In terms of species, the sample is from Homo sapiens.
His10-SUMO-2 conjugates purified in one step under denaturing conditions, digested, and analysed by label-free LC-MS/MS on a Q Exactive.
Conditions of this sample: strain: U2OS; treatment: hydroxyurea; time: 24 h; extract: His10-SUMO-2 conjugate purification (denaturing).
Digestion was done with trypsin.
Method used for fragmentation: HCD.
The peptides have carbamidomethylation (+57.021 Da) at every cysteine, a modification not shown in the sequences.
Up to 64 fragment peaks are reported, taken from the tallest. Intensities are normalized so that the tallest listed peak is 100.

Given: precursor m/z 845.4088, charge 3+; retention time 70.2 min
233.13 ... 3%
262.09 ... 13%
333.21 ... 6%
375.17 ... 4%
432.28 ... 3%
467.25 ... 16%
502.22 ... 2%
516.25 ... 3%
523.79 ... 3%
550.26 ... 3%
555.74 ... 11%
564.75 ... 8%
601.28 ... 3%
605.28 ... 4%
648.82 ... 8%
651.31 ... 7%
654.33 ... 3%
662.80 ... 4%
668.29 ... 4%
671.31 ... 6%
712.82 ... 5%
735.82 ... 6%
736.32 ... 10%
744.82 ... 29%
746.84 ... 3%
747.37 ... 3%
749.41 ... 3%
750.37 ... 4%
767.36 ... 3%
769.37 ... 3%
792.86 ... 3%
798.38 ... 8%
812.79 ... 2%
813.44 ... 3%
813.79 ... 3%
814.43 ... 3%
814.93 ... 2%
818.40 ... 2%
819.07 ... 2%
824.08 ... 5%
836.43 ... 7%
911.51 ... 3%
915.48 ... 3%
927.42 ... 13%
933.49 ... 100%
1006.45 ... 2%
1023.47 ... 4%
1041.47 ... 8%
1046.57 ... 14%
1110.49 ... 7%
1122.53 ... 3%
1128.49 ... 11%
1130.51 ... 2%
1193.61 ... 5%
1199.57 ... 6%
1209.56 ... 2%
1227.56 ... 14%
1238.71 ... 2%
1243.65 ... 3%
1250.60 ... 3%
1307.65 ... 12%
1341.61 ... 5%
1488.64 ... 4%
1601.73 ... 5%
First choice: RETYTFENSVNM[Oxidation]LPSSTEVSVK (99%)
Modifications: oxidation on M12
Molecular formula: C108H172N28O40S
Matched intensity: 83%
Bond coverage: 14 of 21
Protein match: Centromere protein C (CENPC, Q03188)
Observed mass: 2533.205 Da
Residues the ladder does not order: R1-Y4, S16-E18, S20-K22
Peak identities: {"y(9)": 933.49, "b(12)(2+)": 744.82, "y(9)(2+)": 467.25, "b(10)": 1227.56, "y(10)": 1046.57, "b(7)": 927.42, "int NM[Oxidation]": 262.09, "y(12)": 1307.65, "b(9)-18(2+)": 555.74, "b(9)": 1128.49, "b(12)-17(2+)": 736.32, "b(9)(2+)": 564.75, "b(6)": 798.38, "b(8)": 1041.47, "y(8)": 836.43, "b(9)-18": 1110.49, "b(5)": 651.31, "b(12)-18(2+)": 735.82, "y(3)": 333.21, "a(10)": 1199.57, "b(11)(2+)": 671.31, "b(13)": 1601.73, "b(11)": 1341.61, "precursor-64(3+)": 824.08, "y(11)": 1193.61, "b(10)-18(2+)": 605.28, "int NM[Oxidation]L": 375.17, "b(11)-17(2+)": 662.80, "b(12)": 1488.64, "b(4)": 550.26, "y(7)": 749.41, "int PSSTEV": 601.28, "y(9)-18": 915.48, "y(10)(2+)": 523.79, "b(13)-17(2+)": 792.86, "y(12)(2+)": 654.33, "y(4)": 432.28, "y(12)-64": 1243.65, "b(10)-18": 1209.56, "int PSSTE": 502.22}